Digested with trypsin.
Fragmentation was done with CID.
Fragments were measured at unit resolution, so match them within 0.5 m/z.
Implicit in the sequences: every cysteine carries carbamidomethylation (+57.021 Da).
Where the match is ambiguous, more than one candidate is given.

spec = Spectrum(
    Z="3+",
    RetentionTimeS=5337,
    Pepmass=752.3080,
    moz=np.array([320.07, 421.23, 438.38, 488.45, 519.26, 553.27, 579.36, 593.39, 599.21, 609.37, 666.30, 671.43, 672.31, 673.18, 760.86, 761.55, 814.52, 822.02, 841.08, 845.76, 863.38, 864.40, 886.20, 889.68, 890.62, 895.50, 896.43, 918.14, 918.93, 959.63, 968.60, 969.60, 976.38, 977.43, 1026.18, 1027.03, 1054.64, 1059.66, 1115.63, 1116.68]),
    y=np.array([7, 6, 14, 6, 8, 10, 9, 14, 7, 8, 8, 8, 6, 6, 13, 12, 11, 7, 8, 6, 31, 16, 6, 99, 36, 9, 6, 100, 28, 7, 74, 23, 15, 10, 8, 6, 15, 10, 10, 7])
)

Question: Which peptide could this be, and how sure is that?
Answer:
1. M[Oxidation]GDTGPCGPCTEIFYDHGPK [0.99]

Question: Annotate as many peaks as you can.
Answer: b3 (320.07); y4 (438.38); y5 (553.27); y15³⁺ (593.39); y13²⁺ (760.86); y14²⁺ (841.08); y7 (863.38); y7 M+1 (864.40); y15²⁺ (889.68); y16²⁺ (918.14); y17²⁺ (968.60); y8 (976.38); y8 M+1 (977.43); y18²⁺ (1026.18); y19²⁺ (1054.64)

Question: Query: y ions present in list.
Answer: y4, y5, y7, y8, y13, y14, y15, y16, y17, y18 and y19.

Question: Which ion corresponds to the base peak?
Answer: The peak at m/z 918.14 is the ion y16²⁺, which here means the last 16 residues (GPCGPCTEIFYDHGPK), charge 2+.

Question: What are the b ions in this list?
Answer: b3.

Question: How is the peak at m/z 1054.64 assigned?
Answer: It is y19²⁺ at m/z 1054.64: the last 19 residues (GDTGPCGPCTEIFYDHGPK), charge 2+.